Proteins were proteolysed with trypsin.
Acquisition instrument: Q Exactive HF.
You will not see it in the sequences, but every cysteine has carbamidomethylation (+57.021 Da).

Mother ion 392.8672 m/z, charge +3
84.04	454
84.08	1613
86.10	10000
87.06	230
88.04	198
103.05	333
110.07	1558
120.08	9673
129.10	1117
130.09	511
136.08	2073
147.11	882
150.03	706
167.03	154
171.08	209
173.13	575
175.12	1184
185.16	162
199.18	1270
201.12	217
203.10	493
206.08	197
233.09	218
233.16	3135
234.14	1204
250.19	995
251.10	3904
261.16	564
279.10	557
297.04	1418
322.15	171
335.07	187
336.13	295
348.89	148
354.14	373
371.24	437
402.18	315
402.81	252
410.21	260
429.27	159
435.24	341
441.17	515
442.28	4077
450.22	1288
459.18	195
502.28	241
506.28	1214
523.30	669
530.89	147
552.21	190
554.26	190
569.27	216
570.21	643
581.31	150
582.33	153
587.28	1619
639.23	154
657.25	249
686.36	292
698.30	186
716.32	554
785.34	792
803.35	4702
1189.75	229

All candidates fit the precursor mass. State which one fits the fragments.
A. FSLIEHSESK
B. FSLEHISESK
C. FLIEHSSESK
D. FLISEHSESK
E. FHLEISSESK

D fits best. Match counts for b and y ions: 5 for A, 3 for B, 6 for C, 8 for D and 3 for E.

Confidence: 99%
Fragment annotation: 147.11 y1, 234.14 y2, 450.22 y4, 587.28 y5, 716.32 y6, 803.35 y7, 402.18 y7^2, 261.16 b2, 129.10 y1-H2O, 130.09 y1-NH3, 569.27 y5-H2O, 785.34 y7-H2O, 233.16 a2, 173.13 internal IS-CO, 201.12 internal IS, 336.13 internal SEH-H2O, 354.14 internal SEH, 441.17 internal SEHS, 84.04 imm(E-H2O), 84.08 imm(K-NH3), 86.10 imm(L/I), 110.07 imm(H), 120.08 imm(F)